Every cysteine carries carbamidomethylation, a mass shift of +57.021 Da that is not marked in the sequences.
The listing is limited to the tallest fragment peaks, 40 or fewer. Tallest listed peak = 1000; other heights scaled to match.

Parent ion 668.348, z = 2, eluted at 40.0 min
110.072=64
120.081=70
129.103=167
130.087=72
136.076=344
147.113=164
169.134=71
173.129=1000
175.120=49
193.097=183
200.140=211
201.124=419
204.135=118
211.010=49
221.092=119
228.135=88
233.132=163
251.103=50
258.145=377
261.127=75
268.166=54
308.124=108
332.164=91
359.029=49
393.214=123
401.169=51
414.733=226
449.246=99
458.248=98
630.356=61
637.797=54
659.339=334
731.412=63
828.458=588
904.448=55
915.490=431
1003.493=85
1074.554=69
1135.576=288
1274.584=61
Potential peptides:
1. SLGYSPTNQQLK - 99%
PTMs: none
Matched intensity: 76%
Backbone bonds with an ion: 7 of 11
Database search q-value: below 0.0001
Observed mass: 1334.681 Da
Residues the ladder does not order: S1-L2, N8-L11
Ion assignments: 129.103 -> y1-H2O | 130.087 -> y1-NH3 | 136.076 -> Y immonium | 147.113 -> y1 | 173.129 -> a2 | 193.097 -> GY-CO internal | 201.124 -> b2 | 221.092 -> GY internal | 251.103 -> YS internal | 258.145 -> b3 | 308.124 -> GYS internal | 414.733 -> y7++ | 449.246 -> y8-H2O++ | 458.248 -> y8++ | 630.356 -> y5 | 659.339 -> precursor-H2O++ | 731.412 -> y6 | 828.458 -> y7 | 915.490 -> y8 | 1135.576 -> y10

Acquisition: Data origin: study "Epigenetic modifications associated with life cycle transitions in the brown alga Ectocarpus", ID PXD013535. The sample derives from Ectocarpus siliculosus. Experimental condition: strain: Ec32; material: histones from isolated nuclei; extract: acid-extracted histones, SDS-PAGE gel band, protease digest. The digestion used trypsin. Spectra from Q Exactive HF-X, fragmentation method HCD.